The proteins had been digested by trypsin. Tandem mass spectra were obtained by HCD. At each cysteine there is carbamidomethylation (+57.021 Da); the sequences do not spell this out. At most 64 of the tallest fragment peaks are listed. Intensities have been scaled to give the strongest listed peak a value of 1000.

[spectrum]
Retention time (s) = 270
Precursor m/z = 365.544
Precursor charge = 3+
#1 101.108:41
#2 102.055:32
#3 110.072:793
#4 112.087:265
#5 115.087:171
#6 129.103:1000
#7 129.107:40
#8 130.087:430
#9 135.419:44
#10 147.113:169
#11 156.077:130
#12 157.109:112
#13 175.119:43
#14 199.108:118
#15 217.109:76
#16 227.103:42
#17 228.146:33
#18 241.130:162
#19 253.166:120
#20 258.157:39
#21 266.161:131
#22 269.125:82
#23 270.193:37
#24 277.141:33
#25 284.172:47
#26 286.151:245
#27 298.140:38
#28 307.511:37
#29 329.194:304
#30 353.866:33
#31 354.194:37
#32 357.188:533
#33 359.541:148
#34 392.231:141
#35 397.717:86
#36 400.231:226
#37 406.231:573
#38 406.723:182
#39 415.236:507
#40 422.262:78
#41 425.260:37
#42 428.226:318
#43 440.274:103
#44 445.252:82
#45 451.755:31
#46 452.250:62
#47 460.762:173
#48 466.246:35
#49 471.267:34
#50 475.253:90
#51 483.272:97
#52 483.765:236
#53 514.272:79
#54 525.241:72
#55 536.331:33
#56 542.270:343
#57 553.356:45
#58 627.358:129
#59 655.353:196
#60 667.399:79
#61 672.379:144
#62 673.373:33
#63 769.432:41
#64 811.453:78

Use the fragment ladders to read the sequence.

Charge 3+ and m/z 365.544 put the neutral mass of the precursor at 1093.610 Da.

y ladder, starting at 19.018 for water plus a proton, read from the C-terminus:
y1 147.113: +128.095 = K
y2 284.172: +137.059 = H
y3 440.274: +156.102 = R
y4 553.356: +113.082 = L/I
y5 667.399: +114.043 = N
Step from the last y ion to MH+: 427.22 = an open gap

b ladder (N-terminus first), start = proton (1.007):
b2 286.151: +285.144 = tentatively E + R, or V + W, order unknown
b3 357.188: +71.037 = A
b4 428.226: +71.038 = A
b5 542.270: +114.044 = N
b6 655.353: +113.083 = L/I
b7 811.453: +156.100 = R
Whole peptide (MH+, less water) minus the last b ion: 265.15 = tentatively H + K, order unknown

Putting the steps together: {285.144}AANLRHK. This is not a full sequence. L stands for leucine or isoleucine, which have the same mass.

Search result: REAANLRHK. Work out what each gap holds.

RE accounts for the 285.144 gap (calc. 285.144).
Total: 1093.610 Da calculated, 1093.610 Da from the precursor.

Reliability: near certain, 99%
Fragment annotation: {"129.103": "y1-H2O", "110.072": "imm H", "406.231": "b7^2", "357.188": "b3", "130.087": "y1-NH3", "542.270": "b5", "428.226": "b4", "329.194": "a3", "112.087": "imm R-NH3", "286.151": "b2", "400.231": "a4", "655.353": "b6", "147.113": "y1", "359.541": "precursor-H2O^3", "266.161": "y2-H2O", "627.358": "a6", "440.274": "y3", "397.717": "b7-NH3^2", "269.125": "b2-NH3", "667.399": "y5", "514.272": "a5", "422.262": "y3-H2O", "811.453": "b7", "525.241": "b5-NH3", "284.172": "y2", "553.356": "y4", "101.108": "imm K", "258.157": "a2", "270.193": "internal-LR", "466.246": "b8-NH3^2", "536.331": "y4-NH3", "102.055": "imm E"}